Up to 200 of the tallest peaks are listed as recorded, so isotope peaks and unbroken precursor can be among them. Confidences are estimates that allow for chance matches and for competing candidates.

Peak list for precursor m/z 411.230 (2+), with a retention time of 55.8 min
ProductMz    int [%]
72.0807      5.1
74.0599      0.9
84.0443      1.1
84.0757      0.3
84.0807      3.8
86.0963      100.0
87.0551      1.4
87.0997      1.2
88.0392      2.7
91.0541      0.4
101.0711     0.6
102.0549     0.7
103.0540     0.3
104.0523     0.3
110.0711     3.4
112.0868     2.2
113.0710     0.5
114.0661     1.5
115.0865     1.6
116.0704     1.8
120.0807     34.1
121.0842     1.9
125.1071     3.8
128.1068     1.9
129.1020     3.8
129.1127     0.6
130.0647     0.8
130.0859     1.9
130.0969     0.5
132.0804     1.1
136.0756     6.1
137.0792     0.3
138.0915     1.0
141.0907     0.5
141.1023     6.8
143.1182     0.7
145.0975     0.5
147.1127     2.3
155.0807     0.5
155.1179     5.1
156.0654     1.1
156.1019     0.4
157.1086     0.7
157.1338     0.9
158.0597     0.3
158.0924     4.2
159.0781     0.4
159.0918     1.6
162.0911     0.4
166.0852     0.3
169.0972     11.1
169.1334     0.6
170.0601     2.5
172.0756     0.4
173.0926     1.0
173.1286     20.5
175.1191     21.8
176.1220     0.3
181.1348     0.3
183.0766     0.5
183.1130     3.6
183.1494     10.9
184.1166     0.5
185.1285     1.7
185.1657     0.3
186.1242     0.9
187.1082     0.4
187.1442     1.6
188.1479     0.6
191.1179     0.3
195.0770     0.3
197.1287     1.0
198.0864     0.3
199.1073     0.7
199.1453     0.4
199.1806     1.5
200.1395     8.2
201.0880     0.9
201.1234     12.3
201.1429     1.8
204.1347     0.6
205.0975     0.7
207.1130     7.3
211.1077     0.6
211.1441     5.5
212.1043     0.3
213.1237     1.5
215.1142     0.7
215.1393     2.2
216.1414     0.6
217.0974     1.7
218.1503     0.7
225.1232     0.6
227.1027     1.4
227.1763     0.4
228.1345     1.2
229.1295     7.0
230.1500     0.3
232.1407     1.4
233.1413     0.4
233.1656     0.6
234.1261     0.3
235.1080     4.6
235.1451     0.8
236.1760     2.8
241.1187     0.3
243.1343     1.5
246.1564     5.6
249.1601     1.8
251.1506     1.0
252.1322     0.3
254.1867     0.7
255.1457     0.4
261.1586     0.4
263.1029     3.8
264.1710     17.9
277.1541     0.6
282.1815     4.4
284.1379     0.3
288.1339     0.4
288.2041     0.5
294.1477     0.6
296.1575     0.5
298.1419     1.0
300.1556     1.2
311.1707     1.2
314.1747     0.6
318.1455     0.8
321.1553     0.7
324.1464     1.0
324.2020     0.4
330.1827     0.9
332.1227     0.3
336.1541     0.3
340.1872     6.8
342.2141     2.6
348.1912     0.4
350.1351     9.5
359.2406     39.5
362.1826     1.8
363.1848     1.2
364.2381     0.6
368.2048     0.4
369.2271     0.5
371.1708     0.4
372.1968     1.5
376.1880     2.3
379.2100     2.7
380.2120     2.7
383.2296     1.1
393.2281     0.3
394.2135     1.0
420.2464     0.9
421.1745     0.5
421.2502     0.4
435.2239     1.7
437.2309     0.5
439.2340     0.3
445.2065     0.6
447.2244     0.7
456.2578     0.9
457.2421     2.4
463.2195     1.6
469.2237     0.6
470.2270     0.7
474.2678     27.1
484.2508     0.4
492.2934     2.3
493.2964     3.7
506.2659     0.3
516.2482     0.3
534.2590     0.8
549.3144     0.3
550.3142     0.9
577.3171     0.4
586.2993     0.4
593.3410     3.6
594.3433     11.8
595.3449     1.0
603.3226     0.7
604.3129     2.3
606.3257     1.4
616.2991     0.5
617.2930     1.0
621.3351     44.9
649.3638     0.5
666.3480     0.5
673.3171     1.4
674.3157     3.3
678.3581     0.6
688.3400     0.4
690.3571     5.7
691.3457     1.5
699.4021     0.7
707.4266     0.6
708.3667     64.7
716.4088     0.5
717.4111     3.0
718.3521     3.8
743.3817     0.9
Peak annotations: L/I immonium = 86.0963, y6 = 708.3667, y5 = 621.3351, y3 = 359.2406, F immonium = 120.0807, y4 = 474.2678, y1 = 175.1191, a2 = 173.1286, b2 = 201.1234, internal SFD = 350.1351, internal SF-CO = 207.1130, y2-NH3 = 229.1295, y6-H2O = 690.3571, y2 = 246.1564, internal SF = 235.1080, y1-NH3 = 158.0924, internal FD = 263.1029, b2-H2O = 183.1130, D immonium = 88.0392, y3-NH3 = 342.2141, y4-NH3 = 457.2421, y5-NH3 = 604.3129, internal FDI = 376.1880, R-NH3 immonium = 112.0868, F immonium 13C = 121.0842, internal IA = 185.1285, a4 = 435.2239, internal SF-H2O = 217.0974, b4 = 463.2195, y6-NH3 = 691.3457, L/I immonium 13C = 87.0997, internal DIA = 300.1556, y5^2 = 311.1707, b3-H2O = 330.1827, y4-H2O = 456.2578, internal IA-CO = 157.1338, y1-H2O = 157.1086, internal FDIA = 447.2244, y5-H2O = 603.3226, b4-H2O = 445.2065, R immonium = 129.1127, b2-H2O 13C = 184.1166, b3 = 348.1912, internal SFD-H2O = 332.1227, y1 13C = 176.1220
Top candidate: LSFDIAR (very strong, 99%)
Theoretical neutral mass: 820.4443 Da | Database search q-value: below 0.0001 | Protein match: IMC-associated protein 1 (TGME49_283510, S8F567) | Taxon: Toxoplasma gondii | Precursor neutral mass: 820.445 Da | Residues whose order the peaks leave open: none

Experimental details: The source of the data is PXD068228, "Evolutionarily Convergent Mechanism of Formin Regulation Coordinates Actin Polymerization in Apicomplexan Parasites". Material from Toxoplasma gondii ME49 was analysed. Conditions of this sample: strain: ME49; extract: in-gel tryptic digest. Digestion was done with trypsin. Instrument = Orbitrap Eclipse.